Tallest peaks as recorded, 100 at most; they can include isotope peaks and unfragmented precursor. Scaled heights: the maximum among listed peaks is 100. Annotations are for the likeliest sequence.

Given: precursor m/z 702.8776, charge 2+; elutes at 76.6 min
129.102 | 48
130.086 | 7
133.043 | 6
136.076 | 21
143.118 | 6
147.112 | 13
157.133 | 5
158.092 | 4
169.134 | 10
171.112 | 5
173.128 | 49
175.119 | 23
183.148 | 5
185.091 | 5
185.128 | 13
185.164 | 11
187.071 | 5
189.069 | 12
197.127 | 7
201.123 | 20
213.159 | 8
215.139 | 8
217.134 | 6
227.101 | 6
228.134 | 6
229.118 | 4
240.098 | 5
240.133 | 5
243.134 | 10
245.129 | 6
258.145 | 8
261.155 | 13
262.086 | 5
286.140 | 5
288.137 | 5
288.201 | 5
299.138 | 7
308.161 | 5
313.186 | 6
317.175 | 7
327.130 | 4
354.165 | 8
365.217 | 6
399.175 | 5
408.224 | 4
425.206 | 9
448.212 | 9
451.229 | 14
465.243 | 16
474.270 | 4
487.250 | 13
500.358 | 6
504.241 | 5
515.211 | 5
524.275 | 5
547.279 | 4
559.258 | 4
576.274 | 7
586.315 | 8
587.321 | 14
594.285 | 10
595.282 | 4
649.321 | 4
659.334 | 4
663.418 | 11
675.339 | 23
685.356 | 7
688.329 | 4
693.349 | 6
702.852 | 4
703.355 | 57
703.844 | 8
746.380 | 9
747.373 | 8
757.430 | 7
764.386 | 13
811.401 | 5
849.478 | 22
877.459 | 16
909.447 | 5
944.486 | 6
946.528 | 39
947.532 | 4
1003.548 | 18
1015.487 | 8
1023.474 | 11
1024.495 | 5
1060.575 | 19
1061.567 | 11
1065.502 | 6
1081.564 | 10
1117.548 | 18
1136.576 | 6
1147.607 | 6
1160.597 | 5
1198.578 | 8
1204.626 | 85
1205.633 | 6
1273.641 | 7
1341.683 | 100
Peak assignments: 136.076 imm Y | 158.092 y1-NH3 | 173.128 a2 | 175.119 y1 | 201.123 b2 | 240.133 b3-H2O | 258.145 b3 | 288.201 y2 | 500.358 y4 | 659.334 internal PGEYLV | 663.418 y5 | 849.478 y7 | 946.528 y8 | 947.532 y8 isotope | 1003.548 y9 | 1060.575 y10 | 1117.548 b12 | 1147.607 y11 | 1204.626 y12 | 1205.633 y12 isotope
Putative peptide: TVGSGGPGEYLVLR
Confidence: 99%
Modifications: none; Explained intensity: 32%; Measured neutral mass: 1403.741 Da; Stretches of unproven order: T1-V2, G8-E9, L11-V12
Looks chimeric with: C(cam)DNMWQHINYAGAVTGDR [z=3] - 448.212 y4 | 547.279 y5 | 675.339 y7 | 746.380 y8

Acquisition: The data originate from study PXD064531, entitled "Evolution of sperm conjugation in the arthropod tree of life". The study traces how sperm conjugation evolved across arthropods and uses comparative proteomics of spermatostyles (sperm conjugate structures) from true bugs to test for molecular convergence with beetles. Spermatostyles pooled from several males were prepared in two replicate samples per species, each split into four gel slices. Conditions of this sample: organism: Cuerna striata; material: spermatostyles (pooled from several males); extract: SDS-PAGE gel slice, in-gel tryptic digest; fraction: gel slice 2. Protease for the digest: trypsin. Instrument for these spectra: Orbitrap Fusion Lumos.